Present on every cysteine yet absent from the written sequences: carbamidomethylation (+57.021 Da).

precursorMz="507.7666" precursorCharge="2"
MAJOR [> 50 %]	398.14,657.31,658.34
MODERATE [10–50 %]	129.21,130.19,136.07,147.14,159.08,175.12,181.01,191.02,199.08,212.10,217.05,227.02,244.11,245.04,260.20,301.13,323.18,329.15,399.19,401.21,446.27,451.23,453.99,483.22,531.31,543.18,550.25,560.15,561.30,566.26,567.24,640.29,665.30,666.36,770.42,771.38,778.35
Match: EDLPNWLK (very strong)
Monoisotopic mass: 1013.5182 Da | Precursor error: +0.4 ppm | Bonds covered: 6 of 7 | Protein match: Bile acid beta-glucosidase (Tery_3568, Q10YM2) | Position in protein: 388-395 | Organism: Trichodesmium erythraeum | Residues whose order the peaks leave open: E1-D2
Fragment assignments: y1 +K = 147.14, y2 +L = 260.20, y3 +W = 446.27, y4 +N = 560.15, y5 +P = 657.31, y5++ = 329.15, y6 +L = 770.42, b2 +ED = 245.04, y5-NH3 = 640.29, b2-H2O = 227.02, a2 = 217.05, imm(W) = 159.08

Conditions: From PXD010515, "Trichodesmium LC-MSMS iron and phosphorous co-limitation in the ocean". The sample was taken from Trichodesmium erythraeum IMS101. For digestion, trypsin was used. MS instrument: Orbitrap Fusion. Fragment masses are of low resolution, good to about 0.5 m/z.